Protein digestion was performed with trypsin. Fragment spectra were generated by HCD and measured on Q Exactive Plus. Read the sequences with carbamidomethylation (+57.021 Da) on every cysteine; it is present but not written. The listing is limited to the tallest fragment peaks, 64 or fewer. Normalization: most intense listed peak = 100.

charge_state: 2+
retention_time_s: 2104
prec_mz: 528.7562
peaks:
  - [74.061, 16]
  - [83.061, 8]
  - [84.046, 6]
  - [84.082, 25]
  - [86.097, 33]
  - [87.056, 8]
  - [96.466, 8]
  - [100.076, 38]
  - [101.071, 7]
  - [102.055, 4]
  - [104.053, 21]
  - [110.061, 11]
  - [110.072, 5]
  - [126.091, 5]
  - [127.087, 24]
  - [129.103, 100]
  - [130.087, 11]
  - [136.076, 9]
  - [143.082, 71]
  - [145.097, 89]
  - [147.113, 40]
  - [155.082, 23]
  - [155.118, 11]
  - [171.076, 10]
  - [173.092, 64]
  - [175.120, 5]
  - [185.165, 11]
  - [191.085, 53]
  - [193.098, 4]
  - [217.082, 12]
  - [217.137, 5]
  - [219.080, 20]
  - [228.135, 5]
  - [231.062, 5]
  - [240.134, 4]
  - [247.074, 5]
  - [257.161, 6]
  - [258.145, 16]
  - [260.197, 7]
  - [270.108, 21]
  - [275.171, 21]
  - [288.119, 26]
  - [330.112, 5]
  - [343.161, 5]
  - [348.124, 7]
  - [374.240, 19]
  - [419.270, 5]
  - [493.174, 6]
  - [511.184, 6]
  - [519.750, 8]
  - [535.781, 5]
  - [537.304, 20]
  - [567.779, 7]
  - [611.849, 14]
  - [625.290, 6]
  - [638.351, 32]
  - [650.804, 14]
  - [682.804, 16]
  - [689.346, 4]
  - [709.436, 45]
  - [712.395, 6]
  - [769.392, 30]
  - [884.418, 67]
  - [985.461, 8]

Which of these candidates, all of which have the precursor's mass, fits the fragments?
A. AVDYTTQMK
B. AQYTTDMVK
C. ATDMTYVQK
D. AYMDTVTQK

Answer: C
How many b and y ions does each candidate match? 2 for A, 2 for B, 10 for C and 3 for D.

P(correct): 99%
Fragment annotation: 147.113: y1, 275.171: y2, 374.240: y3, 537.304: y4, 638.351: y5, 769.392: y6, 884.418: y7, 985.461: y8, 173.092: b2, 288.119: b3, 129.103: y1-18, 130.087: y1-17, 257.161: y2-18, 258.145: y2-17, 155.082: b2-18, 270.108: b3-18, 145.097: a2, 519.750: precursor-18^2, 217.082: internal TD, 219.080: internal DM-28, 228.135: internal VQ, 247.074: internal DM, 330.112: internal TDM-18, 348.124: internal TDM, 511.184: internal DMTY, 74.061: immonium T, 84.046: immonium Q-17, 84.082: immonium K-17, 101.071: immonium Q, 104.053: immonium M, 136.076: immonium Y